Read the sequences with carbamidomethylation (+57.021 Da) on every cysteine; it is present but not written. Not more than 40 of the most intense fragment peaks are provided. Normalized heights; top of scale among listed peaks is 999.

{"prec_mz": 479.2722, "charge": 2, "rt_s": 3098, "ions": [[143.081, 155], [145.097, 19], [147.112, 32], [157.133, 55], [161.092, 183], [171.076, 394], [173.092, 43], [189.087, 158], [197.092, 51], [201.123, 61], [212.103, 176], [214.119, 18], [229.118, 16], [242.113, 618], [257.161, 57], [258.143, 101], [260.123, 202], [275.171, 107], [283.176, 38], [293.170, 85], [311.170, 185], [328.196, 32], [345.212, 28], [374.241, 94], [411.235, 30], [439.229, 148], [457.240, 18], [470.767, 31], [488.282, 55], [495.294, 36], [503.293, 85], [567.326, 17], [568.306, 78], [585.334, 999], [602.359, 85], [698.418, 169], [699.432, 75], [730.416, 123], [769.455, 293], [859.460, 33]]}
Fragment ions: 147.112 is y1 +K; 275.171 is y2 +Q; 374.241 is y3 +V; 488.282 is y4 +N; 585.334 is y5 +P; 293.170 is y5++; 698.418 is y6 +L; 769.455 is y7 +A; 189.087 is b2 +ST; 260.123 is b3 +A; 257.161 is y2-H2O; 258.143 is y2-NH3; 568.306 is y5-NH3; 171.076 is b2-H2O; 242.113 is b3-H2O; 161.092 is a2; 145.097 is int. TA-CO; 173.092 is int. TA; 212.103 is int. PN; 214.119 is int. NV; 311.170 is int. PNV; 439.229 is int. PNVQ
Match: STALPNVQK
ID confidence: confident
Not ruled out: none
PTMs: none
Chemical formula: C41H72N12O14
Monoisotopic mass: 956.5291 Da
Error: +0.8 ppm
Intensity explained: 81%
Bond coverage: 7 of 8
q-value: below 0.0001
Protein match: Large ribosomal subunit protein bL28 (rpmB, A0A1Z3NAV2)
Species: Bdellovibrio bacteriovorus
Residues the ladder does not order: S1-T2
Looks chimeric with: VEQVTNLR [z=2] - 229.118 is b2; 503.293 is y4; 602.359 is y5; 730.416 is y6; 859.460 is y7

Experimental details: Conditions of this sample: organism: Bdellovibrio bacteriovorus; material: cells; extract: whole cell extract; method: Q Exactive, HCD, 120 min gradient. Enzymatic digestion was performed using trypsin. The fragments were produced by HCD.